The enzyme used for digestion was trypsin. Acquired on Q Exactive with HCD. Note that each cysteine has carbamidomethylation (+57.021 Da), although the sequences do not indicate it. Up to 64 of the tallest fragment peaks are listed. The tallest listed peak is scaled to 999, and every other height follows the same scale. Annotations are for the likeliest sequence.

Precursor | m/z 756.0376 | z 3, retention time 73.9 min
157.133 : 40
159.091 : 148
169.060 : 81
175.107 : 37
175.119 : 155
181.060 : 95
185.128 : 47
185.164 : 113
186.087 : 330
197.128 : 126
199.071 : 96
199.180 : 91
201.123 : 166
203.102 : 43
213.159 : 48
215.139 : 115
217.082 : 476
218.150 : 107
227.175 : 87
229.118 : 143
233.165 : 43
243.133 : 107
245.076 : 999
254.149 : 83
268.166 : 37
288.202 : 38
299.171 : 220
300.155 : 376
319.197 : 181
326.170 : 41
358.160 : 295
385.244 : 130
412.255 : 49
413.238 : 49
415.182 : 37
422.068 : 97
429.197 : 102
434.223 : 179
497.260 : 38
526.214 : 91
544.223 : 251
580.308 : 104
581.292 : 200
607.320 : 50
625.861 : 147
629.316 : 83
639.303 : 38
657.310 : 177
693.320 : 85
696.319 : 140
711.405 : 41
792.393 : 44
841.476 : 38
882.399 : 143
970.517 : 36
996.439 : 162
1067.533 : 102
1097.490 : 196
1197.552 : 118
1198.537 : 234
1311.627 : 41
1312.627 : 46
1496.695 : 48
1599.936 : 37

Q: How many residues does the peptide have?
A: The peptide has 20 residues.

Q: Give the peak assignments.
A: y2 (218.150), y3 (319.197), y4 (434.223), y5 (581.292), y6 (696.319), y7 (882.399), y8 (996.439), y9 (1097.490), y10 (1198.537), y11 (1311.627), y13 (1496.695), b2 (245.076), b3 (358.160), b4 (429.197), b5 (544.223), b6 (657.310), y2-NH3 (201.123), b5-H2O (526.214), b6-H2O (639.303), a2 (217.082), a6 (629.316), int. IA-CO (157.133), int. TT-CO (175.107), int. IA (185.128), int. GQ (186.087), int. IT-H2O (197.128), int. II-CO (199.180), int. TT (203.102), int. IT (215.139), int. II (227.175), int. DI (229.118), int. EI (243.133), int. IGQ (299.171), int. IAD (300.155), int. IIGQ (412.255), int. IADI (413.238), W immonium (159.091), y11 isotope (1312.627)

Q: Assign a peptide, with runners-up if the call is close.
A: DEIADIIGQITTNWDFN[+0.9840]TAK
Match probability: 99%

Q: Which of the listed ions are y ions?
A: y2, y3, y4, y5, y6, y7, y8, y9, y10, y11 and y13.